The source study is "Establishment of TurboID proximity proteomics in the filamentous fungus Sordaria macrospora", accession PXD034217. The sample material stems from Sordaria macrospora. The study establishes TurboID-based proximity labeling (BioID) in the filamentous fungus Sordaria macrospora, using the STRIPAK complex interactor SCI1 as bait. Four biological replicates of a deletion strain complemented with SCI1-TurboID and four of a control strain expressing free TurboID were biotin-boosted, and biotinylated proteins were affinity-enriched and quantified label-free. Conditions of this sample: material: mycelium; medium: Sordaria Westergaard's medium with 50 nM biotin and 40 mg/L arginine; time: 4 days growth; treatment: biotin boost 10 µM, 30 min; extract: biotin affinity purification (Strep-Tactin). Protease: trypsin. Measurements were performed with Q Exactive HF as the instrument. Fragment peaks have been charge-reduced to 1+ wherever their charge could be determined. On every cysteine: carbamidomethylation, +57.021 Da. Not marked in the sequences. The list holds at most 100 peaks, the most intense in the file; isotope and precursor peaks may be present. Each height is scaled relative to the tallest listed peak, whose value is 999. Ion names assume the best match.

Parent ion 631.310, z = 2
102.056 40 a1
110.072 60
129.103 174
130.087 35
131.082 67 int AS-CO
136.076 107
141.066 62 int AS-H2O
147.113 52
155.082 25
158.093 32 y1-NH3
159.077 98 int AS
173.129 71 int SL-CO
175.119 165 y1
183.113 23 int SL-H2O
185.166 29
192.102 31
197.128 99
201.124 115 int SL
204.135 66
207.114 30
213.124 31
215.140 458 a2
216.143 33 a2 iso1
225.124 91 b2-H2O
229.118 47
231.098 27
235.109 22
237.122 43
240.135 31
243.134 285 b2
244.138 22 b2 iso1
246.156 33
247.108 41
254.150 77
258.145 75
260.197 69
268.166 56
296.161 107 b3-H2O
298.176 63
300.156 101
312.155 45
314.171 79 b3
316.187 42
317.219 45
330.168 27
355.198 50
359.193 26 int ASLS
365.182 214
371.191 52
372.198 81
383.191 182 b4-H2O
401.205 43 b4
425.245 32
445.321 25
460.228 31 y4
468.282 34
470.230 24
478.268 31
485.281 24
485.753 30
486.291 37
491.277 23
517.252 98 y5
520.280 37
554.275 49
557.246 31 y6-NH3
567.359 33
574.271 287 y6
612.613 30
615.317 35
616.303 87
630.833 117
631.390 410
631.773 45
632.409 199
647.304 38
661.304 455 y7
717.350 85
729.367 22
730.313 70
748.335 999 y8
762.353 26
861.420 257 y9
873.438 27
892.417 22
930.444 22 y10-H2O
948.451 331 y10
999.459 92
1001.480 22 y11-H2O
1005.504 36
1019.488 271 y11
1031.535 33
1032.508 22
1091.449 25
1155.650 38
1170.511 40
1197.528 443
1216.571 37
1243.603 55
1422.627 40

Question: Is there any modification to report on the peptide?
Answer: No, there is none to report.

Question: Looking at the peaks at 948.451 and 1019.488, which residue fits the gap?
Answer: The gap is 71.037, which matches alanine (A), residue mass 71.037.

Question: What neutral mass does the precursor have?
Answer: Evaluating 2 × (m/z − 1.00728) gives 1260.605 Da.

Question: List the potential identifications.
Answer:
  ELASLSSGGGNNR, 0.99

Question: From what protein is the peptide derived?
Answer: Pru domain-containing protein (SMACR_05728, A0A8S8ZEJ6), residues 144 to 156.

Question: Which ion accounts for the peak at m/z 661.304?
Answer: Peak m/z 661.304 -> y7: the last 7 residues (SGGGNNR), charge 1+.